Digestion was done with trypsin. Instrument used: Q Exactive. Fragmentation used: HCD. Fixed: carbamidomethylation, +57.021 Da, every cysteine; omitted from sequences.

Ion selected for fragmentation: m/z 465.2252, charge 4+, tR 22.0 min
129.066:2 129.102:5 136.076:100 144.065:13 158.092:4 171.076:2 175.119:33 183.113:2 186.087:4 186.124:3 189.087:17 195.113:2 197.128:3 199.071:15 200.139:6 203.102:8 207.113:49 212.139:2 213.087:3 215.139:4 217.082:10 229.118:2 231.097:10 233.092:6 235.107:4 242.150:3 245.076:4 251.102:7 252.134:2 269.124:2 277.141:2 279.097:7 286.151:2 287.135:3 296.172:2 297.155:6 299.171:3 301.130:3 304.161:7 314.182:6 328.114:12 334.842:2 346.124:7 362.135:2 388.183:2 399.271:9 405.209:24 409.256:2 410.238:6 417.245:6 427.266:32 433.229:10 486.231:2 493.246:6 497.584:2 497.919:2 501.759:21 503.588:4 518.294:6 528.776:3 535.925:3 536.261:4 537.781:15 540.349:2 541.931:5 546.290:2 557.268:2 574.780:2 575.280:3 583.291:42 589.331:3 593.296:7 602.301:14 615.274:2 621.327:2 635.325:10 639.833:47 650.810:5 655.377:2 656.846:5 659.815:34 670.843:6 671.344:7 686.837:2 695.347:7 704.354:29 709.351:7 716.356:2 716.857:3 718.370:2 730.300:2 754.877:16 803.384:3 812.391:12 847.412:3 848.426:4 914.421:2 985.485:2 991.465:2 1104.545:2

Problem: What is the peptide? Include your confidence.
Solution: {"AYDTEIYHRYEIER": "very high"}

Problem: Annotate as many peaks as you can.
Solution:
175.119	y_1
304.161	y_2
417.245	y_3
546.290	y_4
709.351	y_5
433.229	y_6++
501.759	y_7++
334.842	y_7+++
583.291	y_8++
639.833	y_9++
704.354	y_10++
754.877	y_11++
503.588	y_11+++
812.391	y_12++
541.931	y_12+++
235.107	b_2
158.092	y_1-NH3
286.151	y_2-H2O
287.135	y_2-NH3
848.426	y_6-NH3
985.485	y_7-NH3
493.246	y_7-NH3++
574.780	y_8-NH3++
695.347	y_10-H2O++
803.384	y_12-H2O++
207.113	a_2
189.087	int DT-CO
199.071	int DT-H2O
203.102	int TE-CO
213.087	int TE-H2O
217.082	int DT
231.097	int TE
251.102	int YD-CO
279.097	int YD
301.130	int YH
328.114	int DTE-H2O
346.124	int DTE
136.076	immonium Y
575.280	y_8-NH3++ iso1
Probable co-eluting peptide: KGQILDEAREEALTER, 4+, precursor 465.25. Ions: b_2 186.124, b_3 314.182, y_3 405.209, b_4 427.266, y_4 518.294, b_5 540.349, y_5 589.331, b_6 655.377, y_6 718.370, y_7 847.412